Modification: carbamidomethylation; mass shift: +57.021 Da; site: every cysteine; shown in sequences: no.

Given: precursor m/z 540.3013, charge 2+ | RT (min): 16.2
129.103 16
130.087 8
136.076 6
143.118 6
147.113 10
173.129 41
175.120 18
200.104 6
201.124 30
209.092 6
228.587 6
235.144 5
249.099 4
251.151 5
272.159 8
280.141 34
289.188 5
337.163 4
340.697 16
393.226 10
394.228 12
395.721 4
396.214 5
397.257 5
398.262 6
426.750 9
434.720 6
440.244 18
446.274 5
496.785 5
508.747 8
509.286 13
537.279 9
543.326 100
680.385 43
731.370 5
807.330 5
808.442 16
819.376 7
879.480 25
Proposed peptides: {"SLAQHPSALR": "99%"}
Molecular formula: C46H78N16O14
Error: -0.3 ppm
Share of listed intensity explained: 67%
Cleavages seen: 7 of 9
Protein: Integrator complex assembly factor BRAT1 (BRAT1, Q6PJG6)
Position in protein: 129-138
Protein's organism: Homo sapiens
Neutral mass: 1078.588 Da
Order not fixed by the main ion series: S7-L9
Peak annotations: y(5) (543.326); y(6) (680.385); a(2) (173.129); b(2) (201.124); y(8) (879.480); y(8)^2 (440.244); y(1) (175.120); y(6)^2 (340.697); y(7) (808.442); a(5) (509.286); b(5) (537.279); b(3) (272.159); int AQ (200.104); y(4) (446.274); y(9)^2 (496.785); y(7)-17^2 (396.214); int AQH (337.163); y(7)-18^2 (395.721)

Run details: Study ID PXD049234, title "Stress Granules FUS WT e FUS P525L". Species: Homo sapiens. Sample conditions: material: stress granule immunoprecipitate; genotype: FUS P525L; treatment: anti-GFP pull-down (GFP-G3BP1); stress: sodium arsenite 0.5 mM. Protease: trypsin. MS2 spectra: HCD, acquired on Orbitrap Exploris 480.